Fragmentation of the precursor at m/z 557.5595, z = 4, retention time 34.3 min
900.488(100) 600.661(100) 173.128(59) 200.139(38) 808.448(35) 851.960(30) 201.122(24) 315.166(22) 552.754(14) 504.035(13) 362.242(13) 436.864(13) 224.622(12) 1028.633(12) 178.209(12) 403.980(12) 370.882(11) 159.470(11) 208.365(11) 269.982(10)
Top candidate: TVNIPSYQVRPGDVVAVREK
Estimated probability: 0.90
Chemical formula: C98H163N29O30
Calculated monoisotopic mass: 2226.2121 Da
Precursor error: -1.4 ppm
Bond coverage: 5 of 19
Neutral mass: 2226.209 Da
Residues whose order the peaks leave open: T1-V2, Y7-K20
What each peak is:
- 808.448: y14^2
- 851.960: y15^2
- 900.488: y16^2
- 600.661: y16^3
- 201.122: b2
- 315.166: b3
- 173.128: a2

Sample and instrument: The digestion used trypsin. Instrument used: Orbitrap Fusion Lumos. Fragmentation used: HCD.